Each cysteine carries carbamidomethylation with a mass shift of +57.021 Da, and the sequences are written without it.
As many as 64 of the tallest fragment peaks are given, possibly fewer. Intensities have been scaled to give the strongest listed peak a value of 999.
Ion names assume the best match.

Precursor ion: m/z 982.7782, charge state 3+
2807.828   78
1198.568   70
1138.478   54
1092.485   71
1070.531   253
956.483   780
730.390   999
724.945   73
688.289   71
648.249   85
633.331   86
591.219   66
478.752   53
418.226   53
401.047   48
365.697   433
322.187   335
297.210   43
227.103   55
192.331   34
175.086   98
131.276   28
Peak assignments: {"227.103": "internal PE", "322.187": "y2", "365.697": "y6++", "478.752": "y8++", "633.331": "y5", "688.289": "b6", "730.390": "y6", "956.483": "y8", "1070.531": "y9", "1198.568": "y10"}
First choice: MLDQAENDLENSTTWQNPEPPVDFR, more likely than not, 80%; else M[+15.9949]LDQAENELENGTTWQNPEPPVDFR, less likely, 10%
Different peptides fit this precursor.
Precursor neutral mass: 2945.313 Da

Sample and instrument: Species of origin: Homo sapiens. Digestion: trypsin. Fragmentation mode: HCD.